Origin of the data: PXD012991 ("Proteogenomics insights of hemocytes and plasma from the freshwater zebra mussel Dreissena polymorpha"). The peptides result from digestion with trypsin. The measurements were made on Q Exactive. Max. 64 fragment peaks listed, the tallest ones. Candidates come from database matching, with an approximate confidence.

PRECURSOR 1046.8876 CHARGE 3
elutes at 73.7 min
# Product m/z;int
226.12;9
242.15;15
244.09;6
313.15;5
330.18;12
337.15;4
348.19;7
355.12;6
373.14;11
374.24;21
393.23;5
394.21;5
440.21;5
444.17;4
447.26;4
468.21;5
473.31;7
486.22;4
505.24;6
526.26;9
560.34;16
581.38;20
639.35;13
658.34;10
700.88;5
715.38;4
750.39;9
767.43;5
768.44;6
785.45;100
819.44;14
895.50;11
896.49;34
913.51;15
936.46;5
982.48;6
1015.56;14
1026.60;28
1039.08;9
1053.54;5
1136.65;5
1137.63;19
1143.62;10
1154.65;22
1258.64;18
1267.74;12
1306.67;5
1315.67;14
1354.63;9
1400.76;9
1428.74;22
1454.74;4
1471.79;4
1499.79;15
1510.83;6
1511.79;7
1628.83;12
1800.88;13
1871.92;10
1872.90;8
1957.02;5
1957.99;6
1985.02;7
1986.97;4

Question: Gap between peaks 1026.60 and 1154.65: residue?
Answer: Subtraction gives 128.05, which matches the residue mass of glutamine (Q) (128.06).

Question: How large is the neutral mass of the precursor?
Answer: The expression (m/z − 1.00728) × 3 evaluates to 3137.641 Da.

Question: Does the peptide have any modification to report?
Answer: No modification to report.

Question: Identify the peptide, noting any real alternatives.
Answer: LSFVTDRPVQDGLAEGDAIQIQPQSVNIK (99%)

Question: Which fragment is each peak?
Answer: 226.12 -> internal QP | 242.15 -> internal IQ | 244.09 -> internal QD | 313.15 -> internal PQS | 330.18 -> b3-H2O | 348.19 -> b3 | 373.14 -> internal AEGD | 374.24 -> y3 | 393.23 -> y7 2+ | 440.21 -> internal PVQD | 447.26 -> b4 | 473.31 -> y4 | 526.26 -> internal PQSVN | 560.34 -> y5 | 639.35 -> internal PQSVNI | 658.34 -> b12 2+ | 750.39 -> b14 2+ | 785.45 -> y7 | 819.44 -> b7 | 895.50 -> y8-H2O | 896.49 -> y8-NH3 | 913.51 -> y8 | 936.46 -> b18 2+ | 1015.56 -> b9 | 1026.60 -> y9 | 1053.54 -> y20-H2O 2+ | 1136.65 -> y10-H2O | 1137.63 -> y10-NH3 | 1143.62 -> b10 | 1154.65 -> y10 | 1258.64 -> b11 | 1267.74 -> y11 | 1315.67 -> b12 | 1400.76 -> a13 | 1428.74 -> b13 | 1471.79 -> a14 | 1499.79 -> b14 | 1510.83 -> y14 | 1628.83 -> b15 | 1800.88 -> b17 | 1871.92 -> b18 | 1985.02 -> b19

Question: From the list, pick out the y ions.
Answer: y3, y4, y5, y7, y8, y9, y10, y11 and y14.